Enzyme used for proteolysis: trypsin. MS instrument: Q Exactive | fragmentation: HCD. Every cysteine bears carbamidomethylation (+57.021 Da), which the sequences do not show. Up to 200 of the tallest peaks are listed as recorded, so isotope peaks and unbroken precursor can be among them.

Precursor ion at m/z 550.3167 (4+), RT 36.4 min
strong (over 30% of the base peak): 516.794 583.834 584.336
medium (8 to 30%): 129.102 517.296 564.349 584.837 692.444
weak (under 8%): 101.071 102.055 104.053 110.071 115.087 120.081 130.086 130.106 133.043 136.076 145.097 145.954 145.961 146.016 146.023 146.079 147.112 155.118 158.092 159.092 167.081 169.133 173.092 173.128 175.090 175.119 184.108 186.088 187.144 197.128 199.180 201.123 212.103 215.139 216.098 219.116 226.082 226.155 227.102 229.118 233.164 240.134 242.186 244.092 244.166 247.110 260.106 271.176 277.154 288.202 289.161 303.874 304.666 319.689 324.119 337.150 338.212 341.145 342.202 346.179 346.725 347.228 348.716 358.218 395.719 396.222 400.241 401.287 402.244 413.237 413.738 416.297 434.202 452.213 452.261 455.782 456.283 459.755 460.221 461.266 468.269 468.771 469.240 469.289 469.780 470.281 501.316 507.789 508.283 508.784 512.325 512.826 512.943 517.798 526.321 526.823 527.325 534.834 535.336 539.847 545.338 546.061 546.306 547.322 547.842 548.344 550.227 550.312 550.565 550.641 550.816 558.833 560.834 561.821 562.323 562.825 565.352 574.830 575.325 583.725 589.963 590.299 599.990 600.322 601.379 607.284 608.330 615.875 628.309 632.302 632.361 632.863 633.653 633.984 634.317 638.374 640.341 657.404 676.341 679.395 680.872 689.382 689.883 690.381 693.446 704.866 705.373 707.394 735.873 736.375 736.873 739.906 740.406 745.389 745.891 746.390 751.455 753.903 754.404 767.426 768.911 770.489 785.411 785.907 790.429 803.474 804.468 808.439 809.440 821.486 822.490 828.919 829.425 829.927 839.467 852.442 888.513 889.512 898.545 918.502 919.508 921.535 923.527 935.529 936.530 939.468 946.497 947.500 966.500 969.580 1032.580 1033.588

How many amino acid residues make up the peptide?
18 residues long.

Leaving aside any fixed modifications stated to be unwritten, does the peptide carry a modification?
No, none.

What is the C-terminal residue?
R, that is, arginine.

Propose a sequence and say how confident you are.
SRRPQVTLLDPNEKYLLR (99%)

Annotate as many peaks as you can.
101.071 (Q immonium), 102.055 (E immonium), 136.076 (Y immonium), 158.092 (y1-17), 173.128 (int. VT-28), 175.119 (y1), 184.108 (int. PN-28), 187.144 (int. TL-28), 197.128 (int. TL-18), 201.123 (int. VT), 212.103 (int. PN), 215.139 (int. TL), 216.098 (int. NE-28), 226.082 (int. NE-18), 229.118 (int. LD), 244.092 (int. NE), 271.176 (y2-17), 277.154 (int. YL), 288.202 (y2), 304.666 (b5-17(2+)), 338.212 (y5-17(2+)), 341.145 (int. PNE), 342.202 (int. LLD), 346.725 (y5(2+)), 347.228 (y5(2+) M+1), 400.241 (b3), 401.287 (y3), 402.244 (y6-18(2+)), 413.237 (b7(2+)), 413.738 (b7(2+) M+1), 459.755 (y7-17(2+)), 461.266 (b8-17(2+)), 468.269 (y7(2+)), 468.771 (y7(2+) M+1), 469.240 (int. PNEK), 469.780 (b8(2+)), 470.281 (b8(2+) M+1), 507.789 (y8-18(2+)), 508.283 (y8-17(2+)), 508.784 (y8-17(2+) M+1), 516.794 (y8(2+)), 517.296 (y8(2+) M+1), 517.798 (y8(2+) M+2), 526.321 (b9(2+)), 526.823 (b9(2+) M+1), 527.325 (b9(2+) M+2), 546.061 (precursor-17(4+)), 547.322 (y4-17), 550.312 (precursor(4+)), 550.565 (precursor(4+) M+1), 550.816 (precursor(4+) M+2), 564.349 (y4), 565.352 (y4 M+1), 574.830 (b10-18(2+)), 583.834 (b10(2+)), 584.336 (b10(2+) M+1), 584.837 (b10(2+) M+2), 599.990 (b15(3+)), 600.322 (b15(3+) M+1), 608.330 (b5-17), 632.302 (int. PNEKY), 632.361 (b11(2+)), 632.863 (b11(2+) M+1), 680.872 (b12-17(2+)), 689.382 (b12(2+)), 689.883 (b12(2+) M+1), 690.381 (b12(2+) M+2), 692.444 (y5), 693.446 (y5 M+1), 707.394 (b6-17), 745.389 (b13-17(2+)), 745.891 (b13-17(2+) M+1), 746.390 (b13-17(2+) M+2), 753.903 (b13(2+)), 754.404 (b13(2+) M+1), 803.474 (y6-18), 808.439 (b7-17), 809.440 (b7-17 M+1), 821.486 (y6), 822.490 (y6 M+1), 918.502 (y7-17), 919.508 (y7-17 M+1), 935.529 (y7), 936.530 (y7 M+1), 1032.580 (y8), 1033.588 (y8 M+1)

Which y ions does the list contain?
y1, y2, y3, y4, y5, y6, y7 and y8.